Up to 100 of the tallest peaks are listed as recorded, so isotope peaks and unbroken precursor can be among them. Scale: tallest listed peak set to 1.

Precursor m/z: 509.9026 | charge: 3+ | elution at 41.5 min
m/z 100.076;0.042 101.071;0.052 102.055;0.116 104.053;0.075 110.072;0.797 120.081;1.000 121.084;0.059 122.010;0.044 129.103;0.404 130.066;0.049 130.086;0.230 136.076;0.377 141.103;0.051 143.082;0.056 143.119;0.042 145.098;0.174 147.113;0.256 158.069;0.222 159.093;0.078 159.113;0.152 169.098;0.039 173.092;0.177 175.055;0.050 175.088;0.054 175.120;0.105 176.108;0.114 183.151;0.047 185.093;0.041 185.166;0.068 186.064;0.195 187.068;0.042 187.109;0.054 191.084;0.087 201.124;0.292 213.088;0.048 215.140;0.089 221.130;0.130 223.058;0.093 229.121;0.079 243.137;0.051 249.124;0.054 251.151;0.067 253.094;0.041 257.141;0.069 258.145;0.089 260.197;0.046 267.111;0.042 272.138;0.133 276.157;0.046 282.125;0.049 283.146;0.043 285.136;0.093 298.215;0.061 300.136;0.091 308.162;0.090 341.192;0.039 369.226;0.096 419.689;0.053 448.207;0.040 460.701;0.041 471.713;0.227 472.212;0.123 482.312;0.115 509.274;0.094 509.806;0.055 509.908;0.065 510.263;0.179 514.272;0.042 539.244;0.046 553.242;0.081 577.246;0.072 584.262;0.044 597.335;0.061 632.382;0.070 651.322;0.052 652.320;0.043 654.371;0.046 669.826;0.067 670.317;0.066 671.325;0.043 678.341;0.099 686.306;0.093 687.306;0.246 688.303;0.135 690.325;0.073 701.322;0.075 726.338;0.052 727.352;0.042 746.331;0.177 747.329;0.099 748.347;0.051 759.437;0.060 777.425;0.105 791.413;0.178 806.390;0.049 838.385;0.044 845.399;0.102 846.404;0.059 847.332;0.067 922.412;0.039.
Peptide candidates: {"HFYELHDYFEK": "99%"}
Elemental formula: C74H94N16O20
Intensity explained: 43%
Bond coverage: 9 of 10
Protein match: Carboxypeptidase S (CPS1, P27614)
Location: 120-130
Order not fixed by the main ion series: H1-F2
Annotation: y_1 147.113 | y_2 276.157 | y_5 701.322 | y_6 838.385 | y_6^2 419.689 | b_2 285.136 | b_3 448.207 | b_4 577.246 | b_5 690.325 | b_7^2 471.713 | b_8^2 553.242 | y_1-H2O 129.103 | y_1-NH3 130.086 | y_2-H2O 258.145 | y_2-NH3^2 130.066 | y_10-NH3^2 687.306 | a_2 257.141 | prec^3 509.908 | imm E 102.055 | imm H 110.072 | imm F 120.081 | imm Y 136.076 | imm F iso1 121.084 | b_7^2 iso1 472.212

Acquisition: organism=Saccharomyces cerevisiae. The sample: material: mitochondria; method: Orbitrap Exploris 480, DDA positive mode. Proteolysis was carried out with trypsin.